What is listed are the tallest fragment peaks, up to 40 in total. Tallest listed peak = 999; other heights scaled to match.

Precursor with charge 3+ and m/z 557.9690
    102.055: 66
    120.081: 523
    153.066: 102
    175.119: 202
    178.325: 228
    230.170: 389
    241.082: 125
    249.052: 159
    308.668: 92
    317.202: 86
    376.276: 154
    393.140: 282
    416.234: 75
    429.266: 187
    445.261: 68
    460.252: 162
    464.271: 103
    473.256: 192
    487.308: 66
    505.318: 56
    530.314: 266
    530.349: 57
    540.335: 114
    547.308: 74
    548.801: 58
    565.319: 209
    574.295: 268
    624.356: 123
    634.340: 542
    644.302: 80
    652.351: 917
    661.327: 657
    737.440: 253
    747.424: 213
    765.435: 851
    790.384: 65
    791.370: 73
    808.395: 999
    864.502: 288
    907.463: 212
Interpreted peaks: y1 = 175.12, y4 = 460.25, y5 = 574.30, y6 = 661.33, y7 = 808.40, y8 = 907.46, b1 = 317.20, b2 = 464.27, b3 = 565.32, b4 = 652.35, b5 = 765.44, b6 = 864.50, y6-NH3 = 644.30, y7-H2O = 790.38, y7-NH3 = 791.37, b3-H2O = 547.31, b4-H2O = 634.34, b5-H2O = 747.42, a4 = 624.36, a5 = 737.44, immonium E = 102.06, immonium F = 120.08, intact tag = 230.17
Possible peptides:
1. (tmt)-SFTSLVFSNGVER, probability 0.99
Mass error: +1.3 ppm; Intensity explained: 76%; From protein: Titin (Ttn, A2ASS6); Organism: Mus musculus; Neutral mass: 1670.885 Da

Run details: The sample comes from Mus musculus. Cleaved with trypsin. The instrument used was Orbitrap Fusion Lumos.